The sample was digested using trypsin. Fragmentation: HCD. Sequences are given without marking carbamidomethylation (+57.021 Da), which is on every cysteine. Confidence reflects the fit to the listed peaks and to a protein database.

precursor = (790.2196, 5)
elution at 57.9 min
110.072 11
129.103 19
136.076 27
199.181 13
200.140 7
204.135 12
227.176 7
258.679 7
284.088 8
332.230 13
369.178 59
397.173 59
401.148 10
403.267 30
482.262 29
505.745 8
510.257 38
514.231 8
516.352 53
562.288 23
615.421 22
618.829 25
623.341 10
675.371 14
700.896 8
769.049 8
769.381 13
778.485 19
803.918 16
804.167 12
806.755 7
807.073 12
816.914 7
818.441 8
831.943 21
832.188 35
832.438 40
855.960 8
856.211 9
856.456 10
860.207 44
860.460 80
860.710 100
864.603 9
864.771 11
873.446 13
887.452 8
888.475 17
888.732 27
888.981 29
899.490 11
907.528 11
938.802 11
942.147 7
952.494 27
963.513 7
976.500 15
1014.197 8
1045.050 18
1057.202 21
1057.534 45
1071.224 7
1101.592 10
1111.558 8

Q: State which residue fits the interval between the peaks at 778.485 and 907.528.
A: Subtraction gives 129.043, which matches the residue mass of glutamate (E) (129.043).

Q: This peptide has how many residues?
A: Its length is 34 residues.

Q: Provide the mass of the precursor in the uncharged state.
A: The calculation (m/z − 1.00728) × 5 returns 3946.062 Da.

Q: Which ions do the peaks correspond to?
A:
| m/z | ion |
|---|---|
| 204.135 | y2 +GK |
| 332.230 | y3 +K |
| 403.267 | y4 +A |
| 516.352 | y5 +I |
| 258.679 | y5^2 |
| 615.421 | y6 +V |
| 778.485 | y7 +Y |
| 907.528 | y8 +E |
| 899.490 | y16^2 |
| 963.513 | y17^2 +Q |
| 1045.050 | y18^2 +Y |
| 1101.592 | y19^2 +I |
| 1071.224 | y27^3 |
| 284.088 | b3 +[-17.0265]-QGD |
| 397.173 | b4 +L |
| 510.257 | b5 +I |
| 623.341 | b6 +I |
| 816.914 | b14^2 |
| 873.446 | b15^2 +L |
| 938.802 | b24^3 |
| 976.500 | b25^3 +L |
| 1014.197 | b26^3 +I |
| 1057.202 | b27^3 +E |
| 1111.558 | b28^3 +Y |
| 129.103 | y1-H2O |
| 369.178 | a4 |
| 482.262 | a5 |
| 110.072 | immonium H |
| 136.076 | immonium Y |
| 1057.534 | b27^3 M+1 |

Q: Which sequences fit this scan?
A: [-17.0265]-QGDLIIINSSRWEHLIYQFGGHHELIEYVIAKGK
Conf.: secure, 99%
Also possible: none close

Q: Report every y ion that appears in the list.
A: y2, y3, y4, y5, y6, y7, y8, y16, y17, y18, y19 and y27.

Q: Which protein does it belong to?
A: Probable imidazolonepropionase (AMDHD1, Q96NU7), residues 388 to 421.